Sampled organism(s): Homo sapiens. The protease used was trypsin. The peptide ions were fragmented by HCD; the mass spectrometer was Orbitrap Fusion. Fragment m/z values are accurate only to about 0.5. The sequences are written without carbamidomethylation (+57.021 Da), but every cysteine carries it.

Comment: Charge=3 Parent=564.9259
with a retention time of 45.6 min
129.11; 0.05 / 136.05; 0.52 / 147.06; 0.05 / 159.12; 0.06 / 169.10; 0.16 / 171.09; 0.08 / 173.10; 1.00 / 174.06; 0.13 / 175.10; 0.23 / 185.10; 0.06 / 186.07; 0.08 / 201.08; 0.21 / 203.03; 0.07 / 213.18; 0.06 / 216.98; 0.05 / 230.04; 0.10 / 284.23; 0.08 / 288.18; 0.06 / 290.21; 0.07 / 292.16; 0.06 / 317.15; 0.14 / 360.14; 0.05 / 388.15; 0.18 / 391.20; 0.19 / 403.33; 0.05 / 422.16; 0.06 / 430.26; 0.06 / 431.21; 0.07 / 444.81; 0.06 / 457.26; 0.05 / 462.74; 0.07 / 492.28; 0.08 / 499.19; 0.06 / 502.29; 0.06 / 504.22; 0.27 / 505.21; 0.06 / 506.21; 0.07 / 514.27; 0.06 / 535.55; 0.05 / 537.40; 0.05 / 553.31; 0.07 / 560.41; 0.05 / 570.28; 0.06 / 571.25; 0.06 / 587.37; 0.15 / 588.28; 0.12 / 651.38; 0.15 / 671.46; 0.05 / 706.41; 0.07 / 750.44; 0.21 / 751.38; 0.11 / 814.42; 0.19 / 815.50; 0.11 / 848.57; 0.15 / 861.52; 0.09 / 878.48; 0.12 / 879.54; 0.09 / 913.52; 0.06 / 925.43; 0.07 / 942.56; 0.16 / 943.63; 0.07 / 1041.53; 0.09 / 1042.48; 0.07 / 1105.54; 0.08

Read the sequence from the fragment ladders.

The neutral mass calculated from the precursor m/z 564.9259 and charge 3+ is 1691.756 Da.

y series, C-terminal end first, starting from the mass of water plus a proton (19.018):
y1 175.10: +156.08 = R
y2 290.21: +115.11 = D
y3 391.20: +100.99 = T
y4 504.22: +113.02 = L/I
y5 651.38: +147.16 = possibly F, or M(+15.99)
y6 814.42: +163.04 = Y
y7 942.56: +128.14 = K/Q
y8 1105.54: +162.98 = Y
Last y ion to whole peptide (MH+): 587.22 = a gap (residues unknown)

Here is the b series, read from the N-terminus and starting from a proton (1.007):
b2 201.08: +200.07 = possibly A + E, or L/I + S, or T + V
b3 288.18: +87.10 = S
b4 403.33: +115.15 = D

Across the two ladders, b 403.33 to the complement of y 1105.54: 184.90 = possibly A + N, or G + K/Q

From these steps alone: [gap 200.07]SD[gap 184.90]Y(K/Q)Y[gap 147.16]LTDR. Any L could be I.

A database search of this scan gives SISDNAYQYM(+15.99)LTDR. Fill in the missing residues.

SI accounts for the 200.07 gap (calc. 200.116).
NA accounts for the 184.90 gap (calc. 185.080).
M(+15.99) accounts for the 147.16 gap (calc. 147.035).
Its calculated mass is 1691.746 Da, and the precursor gives 1691.756.

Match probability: 99%
Fragment annotation:
Y immonium: 136.05
a2: 173.10
y1: 175.10
b2: 201.08
b3: 288.18
y2: 290.21
y3: 391.20
b4: 403.33
b8-18^2+: 431.21
b5-18: 499.19
y4: 504.22
y4 13C: 505.21
y8^2+: 553.31
b6-18: 570.28
b6-17: 571.25
y5: 651.38
y6: 814.42
y6 13C: 815.50
y7-17: 925.43
y7: 942.56
y7 13C: 943.63
y8: 1105.54